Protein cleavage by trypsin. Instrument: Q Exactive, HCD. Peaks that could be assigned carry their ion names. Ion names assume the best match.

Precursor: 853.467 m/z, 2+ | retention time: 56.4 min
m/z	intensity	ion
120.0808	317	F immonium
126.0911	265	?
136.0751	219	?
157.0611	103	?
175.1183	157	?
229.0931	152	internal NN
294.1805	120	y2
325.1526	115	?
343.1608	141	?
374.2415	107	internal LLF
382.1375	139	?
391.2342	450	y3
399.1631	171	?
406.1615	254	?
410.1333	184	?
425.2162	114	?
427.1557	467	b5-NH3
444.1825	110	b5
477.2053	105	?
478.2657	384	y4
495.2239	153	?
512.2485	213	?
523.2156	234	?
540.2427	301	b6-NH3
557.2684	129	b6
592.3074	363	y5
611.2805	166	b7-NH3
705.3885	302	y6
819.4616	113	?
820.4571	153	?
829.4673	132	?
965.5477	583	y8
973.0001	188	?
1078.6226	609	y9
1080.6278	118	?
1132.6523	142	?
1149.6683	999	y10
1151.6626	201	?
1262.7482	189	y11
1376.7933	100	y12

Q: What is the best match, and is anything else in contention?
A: SGANNLALLFLNSPFK
Confidence: 99%
Not ruled out: none found

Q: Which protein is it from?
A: Phenoloxidase-activating factor 2 (SPH93, Q9VJD7), residues 331 to 346.

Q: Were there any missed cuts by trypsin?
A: No missed sites.

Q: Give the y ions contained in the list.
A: y2, y3, y4, y5, y6, y8, y9, y10, y11 and y12.

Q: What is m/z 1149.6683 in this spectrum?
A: The peak at m/z 1149.6683 is assigned to y10, which represents the last 10 residues (ALLFLNSPFK), charge 1+.